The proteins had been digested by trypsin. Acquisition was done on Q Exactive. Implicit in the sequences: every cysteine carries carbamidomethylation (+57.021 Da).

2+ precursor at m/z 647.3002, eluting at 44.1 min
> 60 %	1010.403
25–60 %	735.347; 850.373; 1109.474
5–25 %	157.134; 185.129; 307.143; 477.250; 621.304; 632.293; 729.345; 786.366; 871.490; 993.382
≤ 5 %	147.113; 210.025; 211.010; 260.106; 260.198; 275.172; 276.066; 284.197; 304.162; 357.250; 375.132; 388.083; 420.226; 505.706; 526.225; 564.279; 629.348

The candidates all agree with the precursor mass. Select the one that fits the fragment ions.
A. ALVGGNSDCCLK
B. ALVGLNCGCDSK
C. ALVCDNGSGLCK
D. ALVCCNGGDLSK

C, namely ALVCDNGSGLCK.

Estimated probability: 99%
Fragment matches:
1010.403 → y(9)
1109.474 → y(10)
850.373 → y(8)
735.347 → y(7)
993.382 → y(9)-NH3
621.304 → y(6)
477.250 → y(4)
185.129 → b(2)
307.143 → y(2)
157.134 → a(2)
564.279 → y(5)
505.706 → y(9)++
147.113 → y(1)
284.197 → b(3)
420.226 → y(3)
260.106 → int. VC
276.066 → int. CD
375.132 → int. VCD